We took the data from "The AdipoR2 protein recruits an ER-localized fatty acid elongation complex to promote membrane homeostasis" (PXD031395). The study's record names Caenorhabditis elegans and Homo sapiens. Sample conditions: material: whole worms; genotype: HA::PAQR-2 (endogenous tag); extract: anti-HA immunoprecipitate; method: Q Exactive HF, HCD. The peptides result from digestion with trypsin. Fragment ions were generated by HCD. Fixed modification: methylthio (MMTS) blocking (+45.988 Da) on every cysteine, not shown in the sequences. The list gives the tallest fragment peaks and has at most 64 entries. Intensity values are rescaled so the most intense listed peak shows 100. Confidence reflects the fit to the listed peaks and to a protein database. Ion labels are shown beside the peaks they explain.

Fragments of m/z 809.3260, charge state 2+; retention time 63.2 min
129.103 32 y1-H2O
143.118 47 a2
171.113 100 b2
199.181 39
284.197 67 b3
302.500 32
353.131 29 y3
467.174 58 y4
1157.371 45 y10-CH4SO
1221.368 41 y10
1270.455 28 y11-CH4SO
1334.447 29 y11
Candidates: {"VAIIDDDM(+15.99)CINCGK": 0.90}
Modified residues: oxidation on M8; Molecular formula: C63H108N16O23S5; Matched intensity: 87%; Bond coverage: 5 of 13; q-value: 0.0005; Taxon: Caenorhabditis elegans; Neutral mass: 1616.637 Da; Order taken from the database: V1-A2, D5-I10, C12-K14